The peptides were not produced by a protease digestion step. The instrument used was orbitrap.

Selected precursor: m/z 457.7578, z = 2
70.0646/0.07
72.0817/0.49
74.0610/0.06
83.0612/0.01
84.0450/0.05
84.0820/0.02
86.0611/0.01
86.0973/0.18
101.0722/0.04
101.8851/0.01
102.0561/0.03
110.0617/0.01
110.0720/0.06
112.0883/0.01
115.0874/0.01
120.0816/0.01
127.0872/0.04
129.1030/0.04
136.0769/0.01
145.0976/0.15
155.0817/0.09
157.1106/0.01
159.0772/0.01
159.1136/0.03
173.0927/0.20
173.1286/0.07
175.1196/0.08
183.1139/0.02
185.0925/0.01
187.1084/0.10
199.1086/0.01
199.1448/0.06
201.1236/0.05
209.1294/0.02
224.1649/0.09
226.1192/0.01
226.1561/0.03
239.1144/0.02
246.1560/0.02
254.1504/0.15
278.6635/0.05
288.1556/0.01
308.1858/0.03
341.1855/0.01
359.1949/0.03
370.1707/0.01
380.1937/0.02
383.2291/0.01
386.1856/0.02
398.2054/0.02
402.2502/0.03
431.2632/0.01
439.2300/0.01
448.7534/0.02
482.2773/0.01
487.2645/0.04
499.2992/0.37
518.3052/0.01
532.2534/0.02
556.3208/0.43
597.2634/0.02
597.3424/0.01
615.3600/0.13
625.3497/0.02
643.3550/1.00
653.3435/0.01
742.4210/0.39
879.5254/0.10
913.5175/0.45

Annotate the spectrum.
643.3550 [y7] | 72.0817 [Imm-V] | 556.3208 [y6] | 742.4210 [y8] | 499.2992 [y5] | 173.0927 [b2] | 254.1504 [b3-H2O] | 145.0976 [a2] | 187.1084 [VS internal] | 155.0817 [b2-H2O] | 175.1196 [y1] | 70.0646 [Imm-P] | 173.1286 [TV-CO internal] | 74.0610 [Imm-T] | 201.1236 [TV internal] | 278.6635 [y6(2+)] | 402.2502 [y4] | 159.1136 [VS-CO internal] | 359.1949 [b4] | 183.1139 [TV-H2O internal] | 246.1560 [y2] | 398.2054 [b5-H2O] | 625.3497 [y7-H2O] | 448.7534 [precursor-H2O(2+)] | 112.0883 [Imm-R-NH3] | 341.1855 [b4-H2O] | 157.1106 [y1-H2O] | 288.1556 [TVS internal] | 482.2773 [y5-NH3]

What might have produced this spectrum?
ATVSGPGVAR
Match probability: 0.99
Could also be: none found

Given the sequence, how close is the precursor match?
+3.2 ppm, based on a calculated m/z of 457.7563.

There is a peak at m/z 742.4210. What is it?
Identity of m/z 742.4210: y8 - the last 8 residues (VSGPGVAR), charge 1+.